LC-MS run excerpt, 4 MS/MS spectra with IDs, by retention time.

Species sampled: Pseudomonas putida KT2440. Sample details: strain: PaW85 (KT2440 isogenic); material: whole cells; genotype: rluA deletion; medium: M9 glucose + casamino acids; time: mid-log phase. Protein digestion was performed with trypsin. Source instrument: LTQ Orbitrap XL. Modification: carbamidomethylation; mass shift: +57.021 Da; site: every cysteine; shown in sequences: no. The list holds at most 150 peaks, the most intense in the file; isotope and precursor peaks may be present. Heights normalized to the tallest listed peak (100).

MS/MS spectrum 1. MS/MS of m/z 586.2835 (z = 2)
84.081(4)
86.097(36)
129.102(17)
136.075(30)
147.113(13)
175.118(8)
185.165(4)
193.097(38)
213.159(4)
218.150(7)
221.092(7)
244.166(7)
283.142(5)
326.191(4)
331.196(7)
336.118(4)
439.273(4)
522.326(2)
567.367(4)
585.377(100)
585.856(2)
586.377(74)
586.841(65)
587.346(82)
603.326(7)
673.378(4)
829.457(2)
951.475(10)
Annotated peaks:
147.113,y1 +K
244.166,y2 +P
331.196,y3 +S
673.378,y6 +QTL
951.475,y8 +DY
221.092,b2 +GY
336.118,b3 +D
129.102,y1-H2O
193.097,a2
84.081,immonium K-NH3
86.097,immonium L/I
136.075,immonium Y
Possible identities:
1) GYDYQTLSPK	high

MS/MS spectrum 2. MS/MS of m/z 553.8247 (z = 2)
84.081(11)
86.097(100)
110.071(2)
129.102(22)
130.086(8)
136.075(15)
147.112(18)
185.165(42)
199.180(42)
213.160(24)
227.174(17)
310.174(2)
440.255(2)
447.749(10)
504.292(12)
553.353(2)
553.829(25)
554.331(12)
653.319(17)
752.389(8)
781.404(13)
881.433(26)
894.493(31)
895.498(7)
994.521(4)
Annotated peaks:
147.112,y1 +K
310.174,y2 +Y
653.319,y5 +DDL
781.404,y6 +K
894.493,y7 +L
447.749,y7 2+
504.292,y8 2+ +L
213.160,b2 +VL
129.102,y1-H2O
130.086,y1-NH3
185.165,a2
553.829,parent 2+
199.180,int(LL-CO)
227.174,int(LL)
84.081,immonium K-NH3
86.097,immonium L/I
136.075,immonium Y
554.331,parent 2+ M+1
895.498,y7 M+1
Possible identities:
1) VLLKDDLYK	high

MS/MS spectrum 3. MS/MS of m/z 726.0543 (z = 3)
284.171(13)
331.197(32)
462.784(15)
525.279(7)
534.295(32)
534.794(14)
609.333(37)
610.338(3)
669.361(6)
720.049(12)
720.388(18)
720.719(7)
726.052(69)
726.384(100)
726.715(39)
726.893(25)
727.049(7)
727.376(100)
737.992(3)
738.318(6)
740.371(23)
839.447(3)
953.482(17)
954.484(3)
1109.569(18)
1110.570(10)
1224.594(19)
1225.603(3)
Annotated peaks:
284.171,y2 +HK
609.333,y5 +PEV
740.371,y6 +M
839.447,y7 +V
1224.594,y11
525.279,b5
669.361,b13 2+
953.482,y18-NH3 2+
720.049,parent-H2O 3+
720.388,parent-NH3 3+
726.052,parent 3+
610.338,y5 M+1
720.719,parent-NH3 3+ M+1
726.384,parent 3+ M+1
726.715,parent 3+ M+2
727.049,parent 3+ M+3
1225.603,y11 M+1
Possible identities:
1) RPVGDKLSVNGVDVMPEVHK	fairly high

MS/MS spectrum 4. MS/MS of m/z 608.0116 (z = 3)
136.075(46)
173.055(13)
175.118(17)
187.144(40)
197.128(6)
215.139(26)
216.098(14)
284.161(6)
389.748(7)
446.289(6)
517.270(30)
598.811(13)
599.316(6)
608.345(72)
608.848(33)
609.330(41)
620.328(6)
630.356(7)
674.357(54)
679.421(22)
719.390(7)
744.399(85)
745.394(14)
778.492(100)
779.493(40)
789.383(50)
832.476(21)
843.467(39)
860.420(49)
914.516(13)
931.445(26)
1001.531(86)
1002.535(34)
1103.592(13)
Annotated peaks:
175.118,y1 +R
674.357,y7
789.383,y8 +D
860.420,y9 +A
931.445,y10 +A
679.421,b6
778.492,b7 +V
389.748,b7 2+
446.289,b8 2+ +I
620.328,y13-NH3 2+
630.356,b13-NH3 2+
173.055,int(DG)
779.493,b7 M+1
Possible identities:
1) QLRAPLVIAADGANSAVR	fairly high